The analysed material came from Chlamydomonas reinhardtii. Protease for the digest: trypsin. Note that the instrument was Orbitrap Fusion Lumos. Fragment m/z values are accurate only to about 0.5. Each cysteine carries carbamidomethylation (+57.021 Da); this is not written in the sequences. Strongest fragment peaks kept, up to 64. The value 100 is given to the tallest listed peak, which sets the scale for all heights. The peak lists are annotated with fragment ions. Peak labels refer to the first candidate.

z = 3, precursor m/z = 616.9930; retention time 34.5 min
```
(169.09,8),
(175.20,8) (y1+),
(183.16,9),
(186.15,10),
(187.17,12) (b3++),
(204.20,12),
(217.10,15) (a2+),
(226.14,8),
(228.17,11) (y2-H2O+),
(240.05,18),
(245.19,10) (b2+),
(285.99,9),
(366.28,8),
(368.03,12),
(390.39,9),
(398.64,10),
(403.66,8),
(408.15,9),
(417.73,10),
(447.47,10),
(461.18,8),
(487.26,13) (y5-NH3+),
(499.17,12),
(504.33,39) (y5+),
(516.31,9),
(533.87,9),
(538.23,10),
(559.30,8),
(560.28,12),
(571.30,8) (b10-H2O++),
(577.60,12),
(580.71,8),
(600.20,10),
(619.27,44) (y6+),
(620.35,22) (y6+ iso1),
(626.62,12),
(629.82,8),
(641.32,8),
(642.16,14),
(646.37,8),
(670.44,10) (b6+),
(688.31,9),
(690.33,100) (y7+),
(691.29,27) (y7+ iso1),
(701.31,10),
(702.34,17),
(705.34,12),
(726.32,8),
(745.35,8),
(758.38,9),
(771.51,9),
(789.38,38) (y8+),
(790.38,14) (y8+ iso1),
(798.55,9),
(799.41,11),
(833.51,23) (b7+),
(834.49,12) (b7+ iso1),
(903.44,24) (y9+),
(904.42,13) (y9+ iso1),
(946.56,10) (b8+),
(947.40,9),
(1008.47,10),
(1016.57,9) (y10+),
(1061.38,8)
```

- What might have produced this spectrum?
  1) MIKPLSYLNVADNSGAR (0.99)